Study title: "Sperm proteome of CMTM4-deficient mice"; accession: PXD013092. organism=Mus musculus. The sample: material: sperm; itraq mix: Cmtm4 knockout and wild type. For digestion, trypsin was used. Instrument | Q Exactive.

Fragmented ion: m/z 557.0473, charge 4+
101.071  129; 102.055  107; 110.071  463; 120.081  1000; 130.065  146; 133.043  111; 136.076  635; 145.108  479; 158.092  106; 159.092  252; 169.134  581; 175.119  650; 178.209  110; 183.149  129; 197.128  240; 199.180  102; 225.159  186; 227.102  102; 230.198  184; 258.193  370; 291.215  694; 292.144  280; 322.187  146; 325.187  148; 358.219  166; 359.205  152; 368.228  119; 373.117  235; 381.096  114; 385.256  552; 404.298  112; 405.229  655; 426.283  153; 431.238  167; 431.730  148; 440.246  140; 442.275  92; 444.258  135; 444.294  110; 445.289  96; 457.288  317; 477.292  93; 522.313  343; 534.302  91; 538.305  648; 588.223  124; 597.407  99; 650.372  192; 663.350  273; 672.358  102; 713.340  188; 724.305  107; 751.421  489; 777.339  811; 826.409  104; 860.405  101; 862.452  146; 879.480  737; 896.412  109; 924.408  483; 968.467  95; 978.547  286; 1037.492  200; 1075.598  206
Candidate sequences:
1. (itraq4)-M(ox)IPC(cam)DFLIPVQTQHPIR 0.99
Modified residues: an iTRAQ 4-plex tag on the N-terminus, oxidation on M1 and carbamidomethylation on C4
Molecular formula: C97[13C]3H161N26[15N]O26S2
Monoisotopic mass: 2224.1619 Da
Precursor error: -0.8 ppm
Stretches of unproven order: C4-D5, P15-I16
Peaks accounted for: 120.081 [F immonium], 777.339 [b5], 879.480 [y7], 405.229 [b2], 175.119 [y1], 538.305 [y9^2+], 169.134 [PV-CO internal], 385.256 [y3], 751.421 [y6], 924.408 [b6], 145.108 [tag ion], 110.071 [H immonium], 522.313 [y4], 978.547 [y8], 292.144 [b1], 197.128 [PV internal], 373.117 [PC(cam)D internal], 1075.598 [y9], 1037.492 [b7], 650.372 [y5], 713.340 [b5-CH4SO], 431.238 [y7-H2O^2+], 359.205 [y9^3+], 431.730 [y7-NH3^2+], 325.187 [PVQ internal], 862.452 [y14^2+], 440.246 [y7^2+], 101.071 [Q immonium], 368.228 [y3-NH3], 133.043 [C(cam) immonium], 896.412 [a6], 158.092 [y1-NH3], 860.405 [b6-CH4SO]